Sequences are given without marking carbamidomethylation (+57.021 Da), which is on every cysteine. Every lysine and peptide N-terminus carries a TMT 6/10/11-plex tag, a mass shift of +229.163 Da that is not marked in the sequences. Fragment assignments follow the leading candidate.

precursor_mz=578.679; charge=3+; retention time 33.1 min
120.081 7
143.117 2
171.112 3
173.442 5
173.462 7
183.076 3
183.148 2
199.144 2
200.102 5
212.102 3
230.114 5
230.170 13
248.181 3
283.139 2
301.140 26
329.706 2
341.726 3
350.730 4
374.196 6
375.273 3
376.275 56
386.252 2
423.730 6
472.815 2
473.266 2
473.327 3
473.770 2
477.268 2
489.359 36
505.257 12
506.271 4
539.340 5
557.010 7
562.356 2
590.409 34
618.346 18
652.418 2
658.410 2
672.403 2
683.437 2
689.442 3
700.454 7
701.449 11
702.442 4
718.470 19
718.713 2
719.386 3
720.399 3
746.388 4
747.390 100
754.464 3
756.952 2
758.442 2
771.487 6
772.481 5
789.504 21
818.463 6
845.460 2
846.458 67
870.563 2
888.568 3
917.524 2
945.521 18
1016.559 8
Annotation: 376.275 y1 +K, 489.359 y2 +I, 590.409 y3 +T, 718.470 y4 +Q, 789.504 y5 +A, 888.568 y6 +V, 505.257 b3 +SGM, 618.346 b4 +L, 747.390 b5 +E, 846.458 b6 +V, 945.521 b7 +V, 1016.559 b8 +A, 700.454 y4-H2O, 701.449 y4-NH3, 350.730 y4-H2O^2, 771.487 y5-H2O, 772.481 y5-NH3, 386.252 y5-H2O^2, 870.563 y6-H2O, 672.403 y10-NH3^2, 477.268 a3, 818.463 a6, 143.117 internal VA-CO, 171.112 internal VA, 199.144 internal VV, 200.102 internal AQ, 212.102 internal QT-H2O, 230.114 internal QT, 230.170 intact tag
Assignment: SGMLEVVAQTIK
Confidence: very strong, 99%
Could also be: none close
Modifications: only the fixed ones
Molecular formula: C71[13C]8H138N16[15N]2O22S
Calculated mass: 1733.0163 Da
Bond coverage: 9 of 11
Neutral mass: 1733.015 Da
Order not fixed by the main ion series: S1-M3

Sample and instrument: The specimen is from Arabidopsis thaliana. Sample conditions: material: seedling. The protein sample was treated with trypsin for digestion. The instrument was Q Exactive, and the fragmentation method was HCD.